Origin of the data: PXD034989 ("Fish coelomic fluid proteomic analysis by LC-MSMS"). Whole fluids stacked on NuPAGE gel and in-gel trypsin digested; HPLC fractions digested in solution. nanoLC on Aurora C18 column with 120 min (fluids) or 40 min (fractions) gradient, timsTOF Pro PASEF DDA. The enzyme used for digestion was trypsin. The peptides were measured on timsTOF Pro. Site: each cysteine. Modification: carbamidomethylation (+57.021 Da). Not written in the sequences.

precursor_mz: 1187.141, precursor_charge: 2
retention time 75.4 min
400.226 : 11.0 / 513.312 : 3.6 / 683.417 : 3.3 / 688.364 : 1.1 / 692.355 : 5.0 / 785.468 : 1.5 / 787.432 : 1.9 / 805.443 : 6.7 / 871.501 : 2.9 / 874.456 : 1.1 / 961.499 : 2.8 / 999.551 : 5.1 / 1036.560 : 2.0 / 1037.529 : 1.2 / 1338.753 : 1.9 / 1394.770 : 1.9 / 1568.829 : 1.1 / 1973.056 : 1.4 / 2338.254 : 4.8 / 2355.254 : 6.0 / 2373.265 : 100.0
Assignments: 400.226 is y3; 513.312 is y4; 683.417 is y6; 692.355 is b6; 787.432 is b7-H2O; 805.443 is b7; 871.501 is y8; 874.456 is b8-H2O; 961.499 is b9-H2O; 999.551 is y10; 1036.560 is y20 2+; 1394.770 is y14; 1568.829 is y16; 1973.056 is y19; 2373.265 is p
Leading candidate: LTSVYQISSGPQLGASTGLLPQR, probability 0.90
Elemental formula: C104H173N29O34
Cleavages seen: 10 of 22
Protein: Mucin-12-like (LOC113054259, A0A6P6KT45)
Location: 338-360
Measured neutral mass: 2372.267 Da
Order taken from the database: L1-S3, Y5-Q6, G10-L13, G14-A15, S16-T17, G18-L19, P21-R23